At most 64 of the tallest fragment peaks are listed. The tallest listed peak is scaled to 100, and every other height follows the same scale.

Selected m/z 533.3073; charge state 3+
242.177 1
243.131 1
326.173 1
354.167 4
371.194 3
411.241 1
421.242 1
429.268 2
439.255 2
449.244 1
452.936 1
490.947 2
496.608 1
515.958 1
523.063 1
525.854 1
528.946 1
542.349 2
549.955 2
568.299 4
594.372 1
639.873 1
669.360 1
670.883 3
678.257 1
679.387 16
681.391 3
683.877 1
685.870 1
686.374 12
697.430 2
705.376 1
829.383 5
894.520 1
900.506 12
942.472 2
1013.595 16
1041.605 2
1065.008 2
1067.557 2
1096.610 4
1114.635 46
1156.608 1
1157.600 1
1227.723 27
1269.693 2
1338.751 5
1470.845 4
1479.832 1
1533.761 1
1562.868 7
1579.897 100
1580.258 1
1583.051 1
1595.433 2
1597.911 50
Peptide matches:
  QLELTLK(hib)QFHVR - good
Intensity explained: 49% | Backbone bonds with an ion: 5 of 11 | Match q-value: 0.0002 | Observed mass: 1596.900 Da
Ions assigned: 686.374: y5 | 900.506: y6 +K(hib) | 1013.595: y7 +L | 1114.635: y8 +T | 1227.723: y9 +L | 371.194: b3 +QLE | 1338.751: y10-H2O | 354.167: b3-NH3 | 568.299: b5-NH3 | 681.391: b6-NH3 | 1597.911: prec

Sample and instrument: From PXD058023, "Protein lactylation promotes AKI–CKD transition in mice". The sample originates from Mus musculus. Recorded for this sample: material: kidney. The protease here was trypsin. Which instrument? timsTOF Pro. The software merged each recognised isotope cluster into one peak at charge 1.